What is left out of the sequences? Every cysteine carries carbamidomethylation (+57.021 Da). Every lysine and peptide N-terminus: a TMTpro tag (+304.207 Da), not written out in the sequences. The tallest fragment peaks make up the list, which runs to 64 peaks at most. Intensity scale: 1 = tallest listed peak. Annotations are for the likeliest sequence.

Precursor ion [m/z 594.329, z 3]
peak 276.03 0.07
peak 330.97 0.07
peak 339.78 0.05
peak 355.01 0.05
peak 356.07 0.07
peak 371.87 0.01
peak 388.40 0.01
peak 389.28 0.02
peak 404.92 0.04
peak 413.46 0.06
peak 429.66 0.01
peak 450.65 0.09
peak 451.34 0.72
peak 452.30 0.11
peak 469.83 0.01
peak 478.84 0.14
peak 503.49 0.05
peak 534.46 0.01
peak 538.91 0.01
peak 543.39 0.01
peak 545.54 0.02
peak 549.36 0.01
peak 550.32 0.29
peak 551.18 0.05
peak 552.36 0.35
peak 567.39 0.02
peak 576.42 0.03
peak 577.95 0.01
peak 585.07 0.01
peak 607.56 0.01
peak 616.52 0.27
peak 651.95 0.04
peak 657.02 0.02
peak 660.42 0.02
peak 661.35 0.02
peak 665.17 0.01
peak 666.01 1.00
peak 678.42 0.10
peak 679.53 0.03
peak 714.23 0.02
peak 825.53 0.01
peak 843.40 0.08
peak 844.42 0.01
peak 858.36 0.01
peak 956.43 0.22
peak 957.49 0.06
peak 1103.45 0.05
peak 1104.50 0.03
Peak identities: 451.34 is y1 +K; 550.32 is y2 +V; 678.42 is y3 +Q; 339.78 is y3++; 825.53 is y4 +F; 714.23 is b3 +S[+79.9663]LE; 843.40 is b4 +E; 956.43 is b5 +L; 478.84 is b5++; 1103.45 is b6 +F; 552.36 is b6++; 616.52 is b7++ +Q; 666.01 is b8++ +V; 503.49 is b6-H3PO4++; 452.30 is y1 13C; 551.18 is y2 13C; 679.53 is y3 13C; 844.42 is b4 13C; 957.49 is b5 13C; 1104.50 is b6 13C
Ranked matches:
1. S[+79.9663]LEELFQVK (0.99)
PTMs: phosphorylation on S1
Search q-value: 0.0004
Source protein: Cingulin-like protein 1 (Cgnl1, Q6AW69)
Organism: Mus musculus
Precursor neutral mass: 1779.965 Da
Residues whose order the peaks leave open: S1-E3

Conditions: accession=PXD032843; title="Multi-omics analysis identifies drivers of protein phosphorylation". Sample: Mus musculus. Protein cleavage by trypsin. Fragmentation method: CID. Fragment masses are of low resolution, good to about 0.5 m/z.